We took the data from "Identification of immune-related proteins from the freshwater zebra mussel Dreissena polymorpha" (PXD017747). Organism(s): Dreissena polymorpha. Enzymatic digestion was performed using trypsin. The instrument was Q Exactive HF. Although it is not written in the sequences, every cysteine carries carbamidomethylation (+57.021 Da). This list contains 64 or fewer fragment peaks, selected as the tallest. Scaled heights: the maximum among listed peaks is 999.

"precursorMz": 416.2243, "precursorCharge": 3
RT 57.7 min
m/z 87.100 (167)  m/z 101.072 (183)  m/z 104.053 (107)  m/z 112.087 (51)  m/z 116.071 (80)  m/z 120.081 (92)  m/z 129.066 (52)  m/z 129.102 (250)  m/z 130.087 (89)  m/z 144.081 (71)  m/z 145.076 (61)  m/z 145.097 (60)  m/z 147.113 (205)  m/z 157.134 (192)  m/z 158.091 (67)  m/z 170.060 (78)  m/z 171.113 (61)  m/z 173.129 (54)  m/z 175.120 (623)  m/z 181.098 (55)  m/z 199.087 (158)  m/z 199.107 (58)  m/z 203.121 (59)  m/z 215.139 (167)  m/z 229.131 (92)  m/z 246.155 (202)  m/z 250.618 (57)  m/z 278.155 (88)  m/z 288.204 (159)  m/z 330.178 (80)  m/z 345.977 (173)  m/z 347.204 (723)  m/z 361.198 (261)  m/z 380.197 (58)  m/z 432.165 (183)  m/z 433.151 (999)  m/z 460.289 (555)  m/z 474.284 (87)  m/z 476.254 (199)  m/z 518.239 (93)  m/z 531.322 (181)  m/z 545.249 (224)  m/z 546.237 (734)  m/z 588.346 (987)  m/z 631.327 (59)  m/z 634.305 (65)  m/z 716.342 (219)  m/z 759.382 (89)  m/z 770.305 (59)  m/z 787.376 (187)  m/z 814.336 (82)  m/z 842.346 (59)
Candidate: CR[+0.9840]DIIGALTAR
Match confidence: 0.75
Observed mass: 1245.651 Da
Marked peaks: 175.12 = y1 | 246.16 = y2 | 347.20 = y3 | 460.29 = y4 | 531.32 = y5 | 588.35 = y6 | 433.15 = b3 | 546.24 = b4 | 716.34 = b6 | 787.38 = b7 | 158.09 = y1-NH3 | 229.13 = y2-NH3 | 330.18 = y3-NH3 | 518.24 = a4 | 759.38 = a7 | 101.07 = internal GA-CO | 129.07 = internal GA | 171.11 = internal IG | 215.14 = internal LT | 112.09 = R-NH3 immonium